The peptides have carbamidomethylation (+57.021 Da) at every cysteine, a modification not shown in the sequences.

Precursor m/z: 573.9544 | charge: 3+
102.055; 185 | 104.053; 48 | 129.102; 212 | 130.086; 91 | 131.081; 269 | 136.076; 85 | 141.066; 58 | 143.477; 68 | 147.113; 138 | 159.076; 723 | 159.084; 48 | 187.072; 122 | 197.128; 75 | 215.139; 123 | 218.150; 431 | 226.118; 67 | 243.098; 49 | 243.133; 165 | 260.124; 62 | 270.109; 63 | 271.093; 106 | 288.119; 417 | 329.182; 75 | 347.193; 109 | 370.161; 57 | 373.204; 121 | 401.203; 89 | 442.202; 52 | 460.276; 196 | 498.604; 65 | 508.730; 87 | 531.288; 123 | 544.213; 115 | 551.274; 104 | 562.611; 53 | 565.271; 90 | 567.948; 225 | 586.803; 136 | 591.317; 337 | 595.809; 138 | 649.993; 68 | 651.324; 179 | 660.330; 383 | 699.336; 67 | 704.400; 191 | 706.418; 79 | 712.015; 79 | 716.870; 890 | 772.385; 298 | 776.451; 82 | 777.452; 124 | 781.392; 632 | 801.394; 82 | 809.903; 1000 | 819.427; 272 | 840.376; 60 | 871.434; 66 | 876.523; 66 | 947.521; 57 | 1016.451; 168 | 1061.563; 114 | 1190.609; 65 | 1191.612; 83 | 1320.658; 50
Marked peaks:
102.055 imm. E
104.053 imm. M
129.102 y1-18
130.086 y1-17
131.081 a2
141.066 b2-18
147.113 y1
159.076 b2
187.072 internal GE
215.139 internal EL-28
218.150 y2
243.133 internal EL
260.124 a3
270.109 b3-18
288.119 b3
329.182 y3-18
347.193 y3
401.203 b4
460.276 y4
508.730 b9(2+)
531.288 y9(2+)
565.271 b10(2+)
567.948 precursor-18(3+)
586.803 y10-18(2+)
591.317 y5
595.809 y10(2+)
651.324 y11-18(2+)
660.330 y11(2+)
704.400 y6
716.870 y12(2+)
772.385 y13-18(2+)
781.392 y13(2+)
801.394 y14-17(2+)
809.903 y14(2+)
819.427 y7
947.521 y8
1016.451 b9
1061.563 y9
1190.609 y10
1191.612 y10 13C
Plausible peptides:
* TGELEENKDIMLEAK	near certain
Chemical formula: C72H122N18O28S; Monoisotopic mass: 1718.8397 Da; Precursor mass error: +1.0 ppm; Backbone bonds with an ion: 14 of 14; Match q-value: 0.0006; Protein match: Chromosome condensation protein dpy-27 (dpy-27, P48996); Location: 354-368; Organism: Caenorhabditis elegans; Measured neutral mass: 1718.841 Da; Order taken from the database: none

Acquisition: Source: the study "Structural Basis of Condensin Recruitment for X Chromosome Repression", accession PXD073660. The sample originates from Caenorhabditis elegans. Sample conditions: treatment: BS3 cross-linking; dose: 0.5 mM BS3; extract: in-gel trypsin digest of cross-linked bands. Proteolytic enzyme: trypsin. Instrument | Orbitrap Ascend.